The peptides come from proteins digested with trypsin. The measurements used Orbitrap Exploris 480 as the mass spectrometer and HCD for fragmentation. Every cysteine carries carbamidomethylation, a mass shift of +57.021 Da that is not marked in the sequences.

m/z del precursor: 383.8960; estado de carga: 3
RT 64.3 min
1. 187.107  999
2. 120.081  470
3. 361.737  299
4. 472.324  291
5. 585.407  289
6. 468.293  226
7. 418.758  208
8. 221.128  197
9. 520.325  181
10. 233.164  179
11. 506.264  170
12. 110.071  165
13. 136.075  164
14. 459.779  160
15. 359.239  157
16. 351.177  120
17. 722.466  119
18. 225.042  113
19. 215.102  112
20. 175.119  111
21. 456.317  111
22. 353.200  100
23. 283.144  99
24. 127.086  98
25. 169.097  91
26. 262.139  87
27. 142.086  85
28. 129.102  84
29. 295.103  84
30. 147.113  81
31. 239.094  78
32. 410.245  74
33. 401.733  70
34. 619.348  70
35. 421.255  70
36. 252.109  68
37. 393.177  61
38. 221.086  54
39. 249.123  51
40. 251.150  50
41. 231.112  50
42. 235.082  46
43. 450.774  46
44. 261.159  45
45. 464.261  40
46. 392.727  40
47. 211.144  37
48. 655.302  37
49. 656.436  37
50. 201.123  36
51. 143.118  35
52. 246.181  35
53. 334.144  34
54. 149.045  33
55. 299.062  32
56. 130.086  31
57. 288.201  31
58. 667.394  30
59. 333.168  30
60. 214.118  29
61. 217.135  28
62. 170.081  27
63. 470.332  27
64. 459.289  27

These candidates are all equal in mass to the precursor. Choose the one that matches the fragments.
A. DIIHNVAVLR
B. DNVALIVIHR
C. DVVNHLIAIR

C, which is DVVNHLIAIR. Matched b and y ions: 2 for A, 1 for B and 10 for C.

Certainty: 99%
Matched peaks:
175.119 y1+
288.201 y2+
359.239 y3+
472.324 y4+
585.407 y5+
722.466 y6+
361.737 y6++
418.758 y7++
468.293 y8++
215.102 b2+
410.245 y7-NH3++
459.779 y8-NH3++
187.107 a2+
214.118 VN internal
251.150 HL internal
252.109 NH internal
351.177 VNH internal
464.261 VNHL internal
110.071 immonium H